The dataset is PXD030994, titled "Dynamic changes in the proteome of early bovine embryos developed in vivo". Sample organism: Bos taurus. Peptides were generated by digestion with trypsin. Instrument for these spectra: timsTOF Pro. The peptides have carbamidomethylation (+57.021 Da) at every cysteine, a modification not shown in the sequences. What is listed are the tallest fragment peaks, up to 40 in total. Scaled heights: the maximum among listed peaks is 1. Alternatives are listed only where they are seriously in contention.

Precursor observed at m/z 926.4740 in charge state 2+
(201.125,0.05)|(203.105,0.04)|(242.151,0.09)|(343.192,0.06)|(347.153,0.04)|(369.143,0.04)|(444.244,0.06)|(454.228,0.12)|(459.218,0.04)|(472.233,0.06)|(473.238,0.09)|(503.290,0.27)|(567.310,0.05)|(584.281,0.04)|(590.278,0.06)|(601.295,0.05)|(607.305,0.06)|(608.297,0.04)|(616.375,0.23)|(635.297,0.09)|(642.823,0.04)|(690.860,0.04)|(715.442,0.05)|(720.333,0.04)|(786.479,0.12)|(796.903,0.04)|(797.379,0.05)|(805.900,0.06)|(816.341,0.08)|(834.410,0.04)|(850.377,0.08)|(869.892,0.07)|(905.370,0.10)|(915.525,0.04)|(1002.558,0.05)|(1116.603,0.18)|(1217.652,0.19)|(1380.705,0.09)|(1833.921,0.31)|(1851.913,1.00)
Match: LQTEYTNSEAVISQLR (99%)
Modified residues: none
Intensity explained: 46%
Protein match: Early endosome antigen 1 (EEA1, A0AAA9T7M1)
Precursor neutral mass: 1850.933 Da
Order not shown by the fragments: L1-Q2, S13-R16
Fragment matches: y4 = 503.29, y5 +I = 616.38, y6 +V = 715.44, y7 +A = 786.48, y8 +E = 915.53, y9 +S = 1002.56, y10 +N = 1116.60, y11 +T = 1217.65, y12 +Y = 1380.71, y12^2 = 690.86, y14^2 +TE = 805.90, b2 +LQ = 242.15, b3 +T = 343.19, b4 +E = 472.23, b5 +Y = 635.30, y14-18^2 = 796.90, y14-17^2 = 797.38, b4-18 = 454.23, a4 = 444.24, a5 = 607.31